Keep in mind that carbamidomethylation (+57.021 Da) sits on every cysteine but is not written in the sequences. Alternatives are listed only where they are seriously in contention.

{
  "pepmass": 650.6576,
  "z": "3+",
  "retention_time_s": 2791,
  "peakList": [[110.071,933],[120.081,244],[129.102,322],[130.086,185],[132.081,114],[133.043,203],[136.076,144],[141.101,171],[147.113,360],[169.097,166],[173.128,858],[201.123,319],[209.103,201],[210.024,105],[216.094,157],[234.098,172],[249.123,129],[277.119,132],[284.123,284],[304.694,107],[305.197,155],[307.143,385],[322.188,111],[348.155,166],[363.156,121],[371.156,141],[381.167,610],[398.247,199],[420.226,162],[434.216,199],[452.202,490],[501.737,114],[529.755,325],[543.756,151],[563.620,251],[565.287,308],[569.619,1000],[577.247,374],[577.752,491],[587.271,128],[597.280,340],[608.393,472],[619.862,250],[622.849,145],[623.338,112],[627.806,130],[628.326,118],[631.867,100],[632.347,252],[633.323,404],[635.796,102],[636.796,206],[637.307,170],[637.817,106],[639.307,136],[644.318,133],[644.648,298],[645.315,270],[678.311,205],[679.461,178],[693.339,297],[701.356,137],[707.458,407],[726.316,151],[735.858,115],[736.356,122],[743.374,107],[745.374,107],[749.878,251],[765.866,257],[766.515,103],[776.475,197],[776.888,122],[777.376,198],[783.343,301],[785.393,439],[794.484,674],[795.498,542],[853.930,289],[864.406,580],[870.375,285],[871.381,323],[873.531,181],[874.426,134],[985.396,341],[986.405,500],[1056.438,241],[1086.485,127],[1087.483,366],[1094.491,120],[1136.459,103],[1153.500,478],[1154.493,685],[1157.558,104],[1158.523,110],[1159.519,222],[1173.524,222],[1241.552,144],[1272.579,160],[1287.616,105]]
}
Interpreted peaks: 110.071 = immonium H | 129.102 = y(1)-H2O | 130.086 = y(1)-NH3 | 133.043 = immonium C(cam) | 147.113 = y(1) | 307.143 = y(2) | 322.188 = internal HAI | 363.156 = b(3)-H2O | 381.167 = b(3) | 420.226 = y(3) | 452.202 = b(4) | 529.755 = y(9)++ | 565.287 = b(5) | 569.619 = y(15)+++ | 587.271 = y(10)++ | 636.796 = y(11)++ | 644.648 = prec-H2O+++ | 678.311 = y(5) | 693.339 = y(12)++ | 701.356 = b(13)++ | 749.878 = y(13)++ | 765.866 = b(14)++ | 776.888 = y(14)-NH3++ | 777.376 = y(6) | 785.393 = y(14)++ | 853.930 = y(15)++ | 864.406 = y(7) | 1173.524 = y(10) | 1272.579 = y(11)
Proposed peptide: GWHAIIVDGHSVEELCK (confidence 99%)
Mods: only the fixed ones
Chemical formula: C86H132N24O26S
Calculated monoisotopic mass: 1948.9465 Da
Backbone bonds with an ion: 14 of 16
Precursor neutral mass: 1948.951 Da
Termini: one end was not made by the enzyme
Order taken from the database: G1-W2, G9-H10

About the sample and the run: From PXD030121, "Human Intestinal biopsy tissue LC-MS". The sample was taken from Homo sapiens. Biopsy ground in liquid nitrogen, TCA/acetone precipitation, urea solubilisation, reduction/alkylation, trypsin digestion; EASY-nLC 1200 nanoflow LC, Orbitrap Exploris 480, label-free. The sample: material: colon biopsy tissue; clinical group: severe ulcerative colitis; treatment: none (no infliximab history). Proteins were digested with trypsin. The spectra come from Orbitrap Exploris 480, and fragmentation was by HCD.